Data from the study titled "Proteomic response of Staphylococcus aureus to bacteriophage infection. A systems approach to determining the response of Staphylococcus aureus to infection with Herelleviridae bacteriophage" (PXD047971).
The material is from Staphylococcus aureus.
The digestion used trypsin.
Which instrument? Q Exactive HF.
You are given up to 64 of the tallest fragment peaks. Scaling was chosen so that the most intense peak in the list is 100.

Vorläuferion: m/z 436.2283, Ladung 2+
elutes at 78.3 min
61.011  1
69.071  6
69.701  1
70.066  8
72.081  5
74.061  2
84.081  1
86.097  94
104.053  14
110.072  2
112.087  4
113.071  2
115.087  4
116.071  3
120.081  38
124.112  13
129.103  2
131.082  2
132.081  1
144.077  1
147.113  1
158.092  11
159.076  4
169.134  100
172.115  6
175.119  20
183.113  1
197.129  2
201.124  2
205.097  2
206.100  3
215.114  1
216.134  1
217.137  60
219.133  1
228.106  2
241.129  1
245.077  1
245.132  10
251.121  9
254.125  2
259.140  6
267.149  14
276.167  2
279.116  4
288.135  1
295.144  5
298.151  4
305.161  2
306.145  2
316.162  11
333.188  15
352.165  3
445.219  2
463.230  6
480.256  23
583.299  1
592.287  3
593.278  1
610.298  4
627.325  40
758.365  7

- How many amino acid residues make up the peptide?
  Length: 7 residues.

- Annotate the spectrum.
  74.061  imm(T)
86.097  imm(L/I)
104.053  imm(M)
112.087  imm(R-NH3)
120.081  imm(F)
131.082  GT-CO internal
158.092  y1-NH3
159.076  GT internal
175.119  y1
205.097  FG internal
217.137  a2
245.132  b2
251.121  MF-CO internal
259.140  y2-NH3
267.149  FF-CO internal
276.167  y2
279.116  MF internal
288.135  FGT-H2O internal
295.144  FF internal
305.161  y5-H2O(2+)
306.145  FGT internal
316.162  y3-NH3
333.188  y3
352.165  FFG internal
463.230  y4-NH3
480.256  y4
610.298  y5-NH3
627.325  y5
758.365  y6

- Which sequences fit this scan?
  IMFFGTR [0.99]

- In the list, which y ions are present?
  y1, y2, y3, y4, y5 and y6.